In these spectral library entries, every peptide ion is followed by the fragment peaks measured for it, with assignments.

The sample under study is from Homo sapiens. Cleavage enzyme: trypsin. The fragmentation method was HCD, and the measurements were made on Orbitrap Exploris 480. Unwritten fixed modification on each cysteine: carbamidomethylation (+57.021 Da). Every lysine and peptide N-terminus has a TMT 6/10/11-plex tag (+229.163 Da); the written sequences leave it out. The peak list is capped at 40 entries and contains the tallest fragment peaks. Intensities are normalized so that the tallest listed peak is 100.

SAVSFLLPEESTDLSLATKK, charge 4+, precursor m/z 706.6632
• 120.081/86.08 "immonium F"
• 136.076/12.14
• 199.107/29.27 "PE-CO internal"
• 227.102/41.28 "PE internal"
• 230.170/50.68 "whole tag"
• 284.124/14.76
• 356.146/21.83 "PEE internal"
• 376.276/36.55 "y1"
• 453.314/12.37 "y4^2+"
• 463.303/17.86
• 487.306/17.15 "b3"
• 509.854/12.25 "y5^2+"
• 512.850/11.65
• 553.370/23.16 "y6^2+"
• 553.869/26.66 "y6^2+ iso1"
• 556.332/25.93 "b4-H2O"
• 574.339/52.78 "b4"
• 592.350/22.81
• 609.913/34.52 "y7^2+"
• 667.428/17.24 "y8^2+"
• 693.416/19.24 "a5"
• 703.399/19.25 "b5-H2O"
• 717.960/16.46 "y9^2+"
• 718.455/19.19 "y9^2+ iso1"
• 721.408/100.00 "b5"
• 761.468/18.88 "y10^2+"
• 761.968/28.91 "y10^2+ iso1"
• 788.412/11.64
• 817.474/10.72 "y11-NH3^2+"
• 825.997/20.45 "y11^2+"
• 826.484/30.42
• 834.485/92.68 "b6"
• 890.506/13.76 "y12^2+"
• 891.004/24.60 "y12^2+ iso1"
• 901.471/12.29
• 905.619/15.31 "y4"
• 939.038/28.59 "y13^2+"
• 939.538/63.53 "y13^2+ iso1"
• 947.582/30.30 "b7"
• 1105.729/12.93 "y6"
Estimated confidence: confident, 99%

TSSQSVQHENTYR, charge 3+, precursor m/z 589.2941
• 110.071/100.00 "immonium H"
• 136.076/10.07 "immonium Y"
• 158.093/7.15 "y1-NH3"
• 159.113/6.89
• 175.119/34.52 "y1"
• 221.103/11.79
• 230.170/19.32 "whole tag"
• 249.099/11.63
• 338.184/8.41 "y2"
• 352.185/14.88
• 410.191/8.20 "y6^2+"
• 410.693/13.65
• 418.249/10.55 "b2"
• 465.716/7.67
• 466.212/10.76
• 487.271/11.47 "b3-H2O"
• 505.281/26.88 "b3"
• 522.305/9.50
• 553.275/26.34 "y4"
• 591.288/9.72
• 605.347/7.53 "a4"
• 633.341/38.57 "b4"
• 665.307/7.80
• 682.316/31.47 "y5"
• 683.319/38.67
• 692.376/10.80 "a5"
• 693.375/11.10
• 702.357/22.39 "b5-H2O"
• 703.364/26.56
• 720.372/52.39 "b5"
• 792.447/10.24
• 819.380/26.25 "y6"
• 820.376/51.03
• 822.392/9.31
• 930.422/12.60 "y7-NH3"
• 931.416/16.17
• 932.405/14.53
• 947.447/15.55 "y7"
• 948.446/33.40
• 1024.464/8.03
Estimated confidence: confident, 99%